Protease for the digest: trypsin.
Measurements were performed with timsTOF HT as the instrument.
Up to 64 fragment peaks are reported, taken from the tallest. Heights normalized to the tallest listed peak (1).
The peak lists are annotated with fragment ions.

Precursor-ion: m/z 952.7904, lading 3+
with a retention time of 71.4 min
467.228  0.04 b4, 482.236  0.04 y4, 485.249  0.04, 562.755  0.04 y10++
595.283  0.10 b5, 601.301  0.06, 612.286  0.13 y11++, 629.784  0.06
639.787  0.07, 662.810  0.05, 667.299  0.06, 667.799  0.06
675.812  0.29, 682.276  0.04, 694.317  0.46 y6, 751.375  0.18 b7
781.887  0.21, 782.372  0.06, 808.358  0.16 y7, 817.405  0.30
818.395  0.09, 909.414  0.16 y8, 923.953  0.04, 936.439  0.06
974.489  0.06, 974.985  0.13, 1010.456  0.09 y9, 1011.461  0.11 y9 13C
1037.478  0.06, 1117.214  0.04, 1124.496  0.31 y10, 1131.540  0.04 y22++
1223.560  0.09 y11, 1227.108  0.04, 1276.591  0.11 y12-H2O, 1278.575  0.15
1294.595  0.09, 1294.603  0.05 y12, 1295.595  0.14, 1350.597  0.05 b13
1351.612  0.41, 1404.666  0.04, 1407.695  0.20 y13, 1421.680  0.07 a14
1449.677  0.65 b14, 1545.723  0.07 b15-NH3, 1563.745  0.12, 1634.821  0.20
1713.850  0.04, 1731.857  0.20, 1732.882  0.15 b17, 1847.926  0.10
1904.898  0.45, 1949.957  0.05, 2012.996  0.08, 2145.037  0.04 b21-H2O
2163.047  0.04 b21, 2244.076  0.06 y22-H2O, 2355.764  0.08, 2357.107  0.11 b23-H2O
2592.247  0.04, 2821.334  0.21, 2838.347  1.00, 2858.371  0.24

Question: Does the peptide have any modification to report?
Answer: No, none.

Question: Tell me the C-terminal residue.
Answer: Arginine [R].

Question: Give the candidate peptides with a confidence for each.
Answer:
- FTFAQGVDANNNAVIAVNTTNPDGSYR [0.99]

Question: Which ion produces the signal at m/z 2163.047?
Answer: m/z 2163.047 is labelled b21, which refers to the first 21 residues (FTFAQGVDANNNAVIAVNTTN), charge 1+.

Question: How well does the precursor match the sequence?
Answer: Referenced to the computed m/z of 952.7898, the error is +0.7 ppm.

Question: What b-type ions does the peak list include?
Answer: b4, b5, b7, b13, b14, b17 and b21.

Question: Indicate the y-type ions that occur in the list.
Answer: y4, y6, y7, y8, y9, y10, y11, y12, y13 and y22.